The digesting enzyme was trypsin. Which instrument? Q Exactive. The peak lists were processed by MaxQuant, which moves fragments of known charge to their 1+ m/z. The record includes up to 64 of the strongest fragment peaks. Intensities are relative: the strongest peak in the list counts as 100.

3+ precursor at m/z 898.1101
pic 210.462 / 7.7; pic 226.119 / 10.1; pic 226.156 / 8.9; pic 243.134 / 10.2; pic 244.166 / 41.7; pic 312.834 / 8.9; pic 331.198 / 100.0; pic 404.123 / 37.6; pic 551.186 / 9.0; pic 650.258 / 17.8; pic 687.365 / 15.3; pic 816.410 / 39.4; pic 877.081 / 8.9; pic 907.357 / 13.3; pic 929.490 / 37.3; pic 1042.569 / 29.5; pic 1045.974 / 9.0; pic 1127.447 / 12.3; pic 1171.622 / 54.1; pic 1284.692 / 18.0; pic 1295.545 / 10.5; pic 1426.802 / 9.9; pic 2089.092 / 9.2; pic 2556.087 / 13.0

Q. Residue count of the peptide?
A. Peptide length = 23 residues.

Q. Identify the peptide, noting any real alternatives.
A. {"C(cam)DQFVQEYGPALIEILEQEVSPK": "firm, 99%"}

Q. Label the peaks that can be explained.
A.
| m/z | ion |
|---|---|
| 331.198 | y3 |
| 1171.622 | y10 |
| 244.166 | y2 |
| 816.410 | y7 |
| 404.123 | b3 |
| 929.490 | y8 |
| 1042.569 | y9 |
| 1284.692 | y11 |
| 650.258 | b5 |
| 687.365 | y6 |
| 907.357 | b7 |
| 1127.447 | b9 |
| 1295.545 | b11 |
| 243.134 | internal-IE |
| 226.119 | internal-GPA |
| 551.186 | b4 |
| 226.156 | y2-H2O |

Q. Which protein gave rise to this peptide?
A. Prosaposin (NEMVEDRAFT_v1g248018, A7SXX5), residues 284 to 306.